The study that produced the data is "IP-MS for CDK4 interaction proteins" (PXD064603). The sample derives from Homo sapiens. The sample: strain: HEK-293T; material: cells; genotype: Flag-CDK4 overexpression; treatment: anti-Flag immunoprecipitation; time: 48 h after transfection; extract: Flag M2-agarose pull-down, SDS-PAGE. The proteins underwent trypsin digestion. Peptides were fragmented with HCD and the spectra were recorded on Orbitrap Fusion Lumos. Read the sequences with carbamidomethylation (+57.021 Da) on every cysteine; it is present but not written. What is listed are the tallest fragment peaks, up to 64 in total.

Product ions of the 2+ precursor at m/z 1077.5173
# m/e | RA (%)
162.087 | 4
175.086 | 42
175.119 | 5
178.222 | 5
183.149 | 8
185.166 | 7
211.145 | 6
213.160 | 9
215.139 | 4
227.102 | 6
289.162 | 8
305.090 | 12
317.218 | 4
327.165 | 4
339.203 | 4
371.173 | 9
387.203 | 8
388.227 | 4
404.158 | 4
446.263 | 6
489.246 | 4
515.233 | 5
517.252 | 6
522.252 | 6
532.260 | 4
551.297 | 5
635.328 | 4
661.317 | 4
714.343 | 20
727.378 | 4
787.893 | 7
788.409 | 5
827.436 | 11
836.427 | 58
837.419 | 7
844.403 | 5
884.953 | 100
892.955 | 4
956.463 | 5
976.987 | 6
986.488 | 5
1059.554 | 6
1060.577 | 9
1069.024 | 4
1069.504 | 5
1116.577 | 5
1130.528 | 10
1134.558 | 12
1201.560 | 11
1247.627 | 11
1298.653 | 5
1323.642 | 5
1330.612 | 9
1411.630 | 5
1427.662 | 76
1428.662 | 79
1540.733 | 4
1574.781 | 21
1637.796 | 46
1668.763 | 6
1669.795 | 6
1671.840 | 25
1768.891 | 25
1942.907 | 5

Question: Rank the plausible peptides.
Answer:
* IVSGCPLPEACE(+14.02)LYYVNR (prob. 90%)

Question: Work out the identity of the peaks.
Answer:
y1	175.119
y2	289.162
y3	388.227
y4	551.297
y5	714.343
y6	827.436
y8	1130.528
y9	1201.560
y10	1330.612
y11	1427.662
y12	1540.733
y13	1637.796
b2	213.160
b5	517.252
b7	727.378
b4-18	339.203
a2	185.166
a5	489.246
prec-17^2	1069.024
SGC internal	305.090
CPL internal	371.173
VSGC internal	404.158
y11 13C	1428.662